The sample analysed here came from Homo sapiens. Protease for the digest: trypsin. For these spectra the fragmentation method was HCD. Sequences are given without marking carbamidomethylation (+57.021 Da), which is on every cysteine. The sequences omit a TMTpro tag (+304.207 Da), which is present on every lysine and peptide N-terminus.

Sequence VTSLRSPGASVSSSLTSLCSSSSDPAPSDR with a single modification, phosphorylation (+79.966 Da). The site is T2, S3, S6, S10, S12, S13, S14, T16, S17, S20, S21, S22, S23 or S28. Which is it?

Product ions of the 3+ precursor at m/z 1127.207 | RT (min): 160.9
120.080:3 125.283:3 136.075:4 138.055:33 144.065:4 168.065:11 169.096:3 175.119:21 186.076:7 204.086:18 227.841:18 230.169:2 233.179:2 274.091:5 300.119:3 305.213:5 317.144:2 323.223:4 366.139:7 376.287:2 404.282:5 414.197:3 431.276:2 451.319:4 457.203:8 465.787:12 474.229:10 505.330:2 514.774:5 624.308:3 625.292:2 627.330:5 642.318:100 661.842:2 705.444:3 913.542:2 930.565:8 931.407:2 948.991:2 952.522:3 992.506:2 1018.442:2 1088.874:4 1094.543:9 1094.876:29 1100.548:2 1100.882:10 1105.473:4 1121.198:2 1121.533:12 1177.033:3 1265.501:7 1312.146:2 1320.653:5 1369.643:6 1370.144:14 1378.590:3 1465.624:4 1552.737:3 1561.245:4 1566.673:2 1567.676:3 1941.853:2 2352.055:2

The site is S6, that is, VTSLRS[Phospho]PGASVSSSLTSLCSSSSDPAPSDR. With the modification on S6 there is a fit to b5++ at 431.276 and b4+ at 705.444; with it on S3 there is not. The assignment to S6 agrees with b5++ at 431.276, b2+ at 505.330 and b4+ at 705.444, while the assignment to T2 does not. Ion evidence (b6++ at 514.774, b9++ at 627.330 and y24+ at 2352.055) fits S6, not S10.

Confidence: 0.99
Marked peaks: 642.318 (y6+); 1094.876 (prec-H3PO4+++ M+1); 175.119 (y1+); 1370.144 (b24++ M+1); 1121.533 (prec-NH3+++); 465.787 (b6-H3PO4++); 474.229 (y4+); 1094.543 (prec-H3PO4+++); 457.203 (y4-NH3+); 930.565 (b6-H3PO4+); 1265.501 (y12+); 1369.643 (b24++); 305.213 (tag ion); 627.330 (b9++); 1320.653 (b24-H3PO4++); 404.282 (b1+); 514.774 (b6++); 1105.473 (y11+); 1465.624 (y14+); 300.119 (internal SDP); 624.308 (y6-H2O+); 952.522 (b17-H3PO4++); 1567.676 (y15+ M+1); 705.444 (b4+); 169.096 (internal PA); 1378.590 (y13+); 2352.055 (y24+); 1566.673 (y15+); 1018.442 (y10+); 505.330 (b2+); 431.276 (b5++); 931.407 (y9+); 625.292 (y6-NH3+); 1121.198 (prec-H2O+++); 376.287 (a1+); 948.991 (b16-H2O++); 661.842 (b10-H2O++); 992.506 (b17-H2O++)